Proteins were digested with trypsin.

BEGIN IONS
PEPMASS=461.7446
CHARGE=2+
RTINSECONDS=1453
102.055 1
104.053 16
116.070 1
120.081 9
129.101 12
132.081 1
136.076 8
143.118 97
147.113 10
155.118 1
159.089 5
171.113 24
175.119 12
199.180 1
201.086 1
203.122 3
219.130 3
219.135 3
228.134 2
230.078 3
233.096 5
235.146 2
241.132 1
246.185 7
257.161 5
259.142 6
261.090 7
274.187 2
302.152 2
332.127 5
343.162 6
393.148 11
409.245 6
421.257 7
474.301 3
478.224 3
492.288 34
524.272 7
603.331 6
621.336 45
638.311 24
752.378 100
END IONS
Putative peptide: AVMEAFVR
Conf.: 0.99
Calculated monoisotopic mass: 921.4742 Da
Intensity explained: 74%
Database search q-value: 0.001
Measured neutral mass: 921.475 Da
Annotated peaks: 102.055 (Imm-E); 104.053 (Imm-M); 120.081 (Imm-F); 143.118 (a2); 171.113 (b2); 175.119 (y1); 201.086 (EA internal); 233.096 (ME-CO internal); 257.161 (y2-NH3); 261.090 (ME internal); 274.187 (y2); 302.152 (b3); 332.127 (MEA internal); 421.257 (y3); 492.288 (y4); 603.331 (y5-H2O); 621.336 (y5); 752.378 (y6)